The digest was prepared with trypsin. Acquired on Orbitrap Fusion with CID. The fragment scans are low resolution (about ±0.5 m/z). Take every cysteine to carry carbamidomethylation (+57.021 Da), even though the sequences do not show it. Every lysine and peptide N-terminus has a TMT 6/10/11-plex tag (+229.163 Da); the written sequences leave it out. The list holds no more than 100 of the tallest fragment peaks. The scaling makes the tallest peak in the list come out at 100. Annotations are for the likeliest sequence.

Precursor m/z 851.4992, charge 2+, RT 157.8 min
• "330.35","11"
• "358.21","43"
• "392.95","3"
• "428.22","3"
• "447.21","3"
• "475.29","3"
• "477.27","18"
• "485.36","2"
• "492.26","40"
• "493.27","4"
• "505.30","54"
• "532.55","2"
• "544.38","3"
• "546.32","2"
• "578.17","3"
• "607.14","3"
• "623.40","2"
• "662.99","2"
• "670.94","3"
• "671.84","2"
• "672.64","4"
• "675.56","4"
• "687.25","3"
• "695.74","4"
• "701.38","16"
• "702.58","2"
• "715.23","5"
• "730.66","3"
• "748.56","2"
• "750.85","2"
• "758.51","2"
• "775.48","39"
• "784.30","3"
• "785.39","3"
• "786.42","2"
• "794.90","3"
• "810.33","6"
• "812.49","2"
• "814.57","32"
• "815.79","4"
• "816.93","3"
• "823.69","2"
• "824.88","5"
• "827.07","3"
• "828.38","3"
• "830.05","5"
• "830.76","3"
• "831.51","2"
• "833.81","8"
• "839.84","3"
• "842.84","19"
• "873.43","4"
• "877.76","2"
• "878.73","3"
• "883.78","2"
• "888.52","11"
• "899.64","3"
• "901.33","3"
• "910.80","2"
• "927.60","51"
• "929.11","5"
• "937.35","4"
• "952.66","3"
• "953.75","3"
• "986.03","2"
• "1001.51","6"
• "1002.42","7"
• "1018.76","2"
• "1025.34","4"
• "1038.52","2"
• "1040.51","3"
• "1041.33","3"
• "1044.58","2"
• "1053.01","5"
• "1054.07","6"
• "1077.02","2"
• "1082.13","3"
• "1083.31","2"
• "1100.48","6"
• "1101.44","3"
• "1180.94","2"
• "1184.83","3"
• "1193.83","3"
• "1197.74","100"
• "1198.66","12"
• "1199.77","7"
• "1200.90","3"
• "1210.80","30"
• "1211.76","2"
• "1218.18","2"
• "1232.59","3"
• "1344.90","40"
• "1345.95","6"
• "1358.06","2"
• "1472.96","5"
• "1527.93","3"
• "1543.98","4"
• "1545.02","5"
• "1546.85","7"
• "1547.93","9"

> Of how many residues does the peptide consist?
Its length is 13 residues.

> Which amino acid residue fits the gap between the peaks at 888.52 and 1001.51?
Peak-to-peak difference 112.99; matches leucine or isoleucine (L/I), residue mass 113.08.

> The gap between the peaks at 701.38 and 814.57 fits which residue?
The gap is 113.19, which matches leucine or isoleucine (L/I), residue mass 113.08.

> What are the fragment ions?
  330.35 a1
  358.21 b1
  475.29 y4-NH3
  477.27 a2
  492.26 y4
  493.27 y4+i
  505.30 b2
  701.38 b4
  775.48 y7
  814.57 b5
  842.84 prec-H2O²⁺
  888.52 y8
  927.60 b6
  1001.51 y9
  1197.74 y11
  1198.66 y11+i
  1210.80 b9
  1211.76 b9+i
  1344.90 y12
  1345.95 y12+i
  1527.93 b12

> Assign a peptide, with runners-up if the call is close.
QFPVLIPADFLGR (firm)

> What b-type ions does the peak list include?
b1, b2, b4, b5, b6, b9 and b12.